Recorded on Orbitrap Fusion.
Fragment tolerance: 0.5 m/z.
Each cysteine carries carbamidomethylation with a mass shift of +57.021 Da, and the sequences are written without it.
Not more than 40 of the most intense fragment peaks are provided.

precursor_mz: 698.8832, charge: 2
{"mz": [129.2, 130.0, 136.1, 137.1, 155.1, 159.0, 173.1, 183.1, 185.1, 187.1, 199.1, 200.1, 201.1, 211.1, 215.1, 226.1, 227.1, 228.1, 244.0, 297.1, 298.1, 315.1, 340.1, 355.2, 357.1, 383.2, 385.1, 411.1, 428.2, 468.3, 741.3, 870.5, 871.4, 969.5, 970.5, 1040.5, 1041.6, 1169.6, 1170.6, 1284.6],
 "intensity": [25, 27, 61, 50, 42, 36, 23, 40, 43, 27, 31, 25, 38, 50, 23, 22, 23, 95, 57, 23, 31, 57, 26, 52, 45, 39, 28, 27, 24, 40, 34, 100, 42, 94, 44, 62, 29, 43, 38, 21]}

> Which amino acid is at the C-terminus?
Lysine, K.

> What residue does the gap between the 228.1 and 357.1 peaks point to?
With a residue mass of 129.0, glutamate (E) matches the gap of 129.0.

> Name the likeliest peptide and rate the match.
1. INEAVECLLSLK(+8.01) (near certain)

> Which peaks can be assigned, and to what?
{"y1+": 155.1, "b2-NH3+": 211.1, "b2+": 228.1, "b3-NH3+": 340.1, "y3+": 355.2, "b3+": 357.1, "b4-NH3+": 411.1, "b4+": 428.2, "y4+": 468.3, "y6+": 741.3, "y7+": 870.5, "y7+ M+1": 871.4, "y8+": 969.5, "y8+ M+1": 970.5, "y9+": 1040.5, "y9+ M+1": 1041.6, "y10+": 1169.6, "y10+ M+1": 1170.6}

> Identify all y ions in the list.
y1, y3, y4, y6, y7, y8, y9 and y10.

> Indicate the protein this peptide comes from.
Bifunctional glutamate/proline--tRNA ligase (EPRS1, P07814), residues 850 to 861.

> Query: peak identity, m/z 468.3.
m/z 468.3 corresponds to y4+, i.e. the last 4 residues (LSLK), charge 1+.